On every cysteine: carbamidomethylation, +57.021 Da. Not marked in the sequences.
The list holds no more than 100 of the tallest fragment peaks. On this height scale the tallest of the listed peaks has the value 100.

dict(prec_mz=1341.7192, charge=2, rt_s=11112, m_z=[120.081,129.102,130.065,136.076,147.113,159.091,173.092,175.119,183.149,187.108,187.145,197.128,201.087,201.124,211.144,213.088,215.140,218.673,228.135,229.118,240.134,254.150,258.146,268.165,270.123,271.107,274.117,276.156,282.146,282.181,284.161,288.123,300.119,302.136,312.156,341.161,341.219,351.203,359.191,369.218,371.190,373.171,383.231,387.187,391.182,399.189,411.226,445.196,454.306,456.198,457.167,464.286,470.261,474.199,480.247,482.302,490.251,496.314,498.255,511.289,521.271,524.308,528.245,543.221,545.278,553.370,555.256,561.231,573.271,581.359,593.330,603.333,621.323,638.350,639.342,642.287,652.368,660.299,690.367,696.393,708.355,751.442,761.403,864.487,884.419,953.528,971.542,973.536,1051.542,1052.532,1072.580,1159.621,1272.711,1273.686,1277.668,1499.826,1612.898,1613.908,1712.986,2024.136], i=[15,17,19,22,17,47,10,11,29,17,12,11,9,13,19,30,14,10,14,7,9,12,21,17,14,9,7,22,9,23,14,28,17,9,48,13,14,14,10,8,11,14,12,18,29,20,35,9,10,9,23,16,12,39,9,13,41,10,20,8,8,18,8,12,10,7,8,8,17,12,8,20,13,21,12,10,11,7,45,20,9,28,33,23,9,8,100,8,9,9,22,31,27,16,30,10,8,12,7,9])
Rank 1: WTADVSPDVVLNILSTPIASIVDEK
Confidence in the match: 99%
Other candidates: -
Formula: C121H196N28O40
Calculated mass: 2681.4164 Da
Intensity explained: 52%
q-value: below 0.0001
Organism: Proteus mirabilis
Order not fixed by the main ion series: W1-D4, P7-V10, N12-I13, P17-I18
Peak assignments:
- y1-H2O+, 129.102
- y1+, 147.113
- imm(W), 159.091
- y2-H2O+, 258.146
- b2-H2O+, 270.123
- y2+, 276.156
- int PIA, 282.181
- int VSP, 284.161
- int SPD, 300.119
- int DVS, 302.136
- int PDV, 312.156
- b3-H2O+, 341.161
- int LNI, 341.219
- y3-H2O+, 373.171
- int TPIA, 383.231
- int TADV, 387.187
- y3+, 391.182
- int DVSP, 399.189
- int PDVV, 411.226
- int LNIL, 454.306
- b4+, 474.199
- y4+, 490.251
- int PDVVL, 524.308
- b5-H2O+, 555.256
- b5+, 573.271
- y5+, 603.333
- int PDVVLN, 638.350
- b6-H2O+, 642.287
- b6+, 660.299
- y6+, 690.367
- y7+, 761.403
- y9-H2O+, 953.528
- y9+, 971.542
- y10+, 1072.580
- y11+, 1159.621
- y12+, 1272.711
- y14+, 1499.826
- y15+, 1612.898
- y15+ M+1, 1613.908

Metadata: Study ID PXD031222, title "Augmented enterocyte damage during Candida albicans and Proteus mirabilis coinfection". Species in the dataset: Candida albicans and Proteus mirabilis HI4320. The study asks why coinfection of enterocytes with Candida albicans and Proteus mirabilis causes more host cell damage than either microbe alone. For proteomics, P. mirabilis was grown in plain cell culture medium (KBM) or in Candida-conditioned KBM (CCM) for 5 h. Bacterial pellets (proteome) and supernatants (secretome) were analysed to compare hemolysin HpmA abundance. The peptides result from digestion with trypsin. Acquired on Q Exactive HF.